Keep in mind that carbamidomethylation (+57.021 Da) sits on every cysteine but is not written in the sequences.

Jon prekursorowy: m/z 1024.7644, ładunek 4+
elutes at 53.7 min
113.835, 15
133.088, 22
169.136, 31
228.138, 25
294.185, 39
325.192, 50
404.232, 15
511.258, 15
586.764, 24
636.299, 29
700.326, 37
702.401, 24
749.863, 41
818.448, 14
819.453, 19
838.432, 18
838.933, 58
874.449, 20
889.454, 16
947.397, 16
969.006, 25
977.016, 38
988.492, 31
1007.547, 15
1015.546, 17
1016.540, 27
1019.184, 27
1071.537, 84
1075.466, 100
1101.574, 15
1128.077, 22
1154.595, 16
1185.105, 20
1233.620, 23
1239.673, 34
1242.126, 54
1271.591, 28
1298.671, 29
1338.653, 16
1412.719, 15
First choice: GM(+15.99)VEHYTDQPVQVINNLGSTTINHQAMINGDANISAAR, probable
Elemental formula: C171H275N53O60S2; Monoisotopic mass: 4094.9538 Da; Precursor error: +18.2 ppm; Share of listed intensity explained: 35%; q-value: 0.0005; Protein: Osmoprotectant ABC transporter substrate-binding protein (CKN69_10930, A0A5F0MSV8); Measured neutral mass: 4095.028 Da; Order not shown by the fragments: G1-V13, G18-M27, G30-D31, A32-I34, S35-R38
Interpreted peaks:
113.835, 15 unassigned
133.088, 22 unassigned
169.136, 31 unassigned
228.138, 25 unassigned
294.185, 39 unassigned
325.192, 50 QPV internal
404.232, 15 y4
511.258, 15 unassigned
586.764, 24 unassigned
636.299, 29 unassigned
700.326, 37 unassigned
702.401, 24 y7
749.863, 41 unassigned
818.448, 14 unassigned
819.453, 19 unassigned
838.432, 18 unassigned
838.933, 58 unassigned
874.449, 20 y9
889.454, 16 y17-H2O^2+
947.397, 16 unassigned
969.006, 25 unassigned
977.016, 38 unassigned
988.492, 31 y10
1007.547, 15 unassigned
1015.546, 17 unassigned
1016.540, 27 unassigned
1019.184, 27 unassigned
1071.537, 84 y21^2+
1075.466, 100 unassigned
1101.574, 15 y11
1128.077, 22 y22^2+
1154.595, 16 unassigned
1185.105, 20 y23^2+
1233.620, 23 y24-NH3^2+
1239.673, 34 unassigned
1242.126, 54 y24^2+
1271.591, 28 unassigned
1298.671, 29 y25^2+
1338.653, 16 unassigned
1412.719, 15 unassigned

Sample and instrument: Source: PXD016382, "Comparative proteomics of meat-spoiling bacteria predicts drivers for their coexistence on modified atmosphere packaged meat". The proteins had been digested by trypsin. Data were collected with HCD fragmentation on Q Exactive HF-X.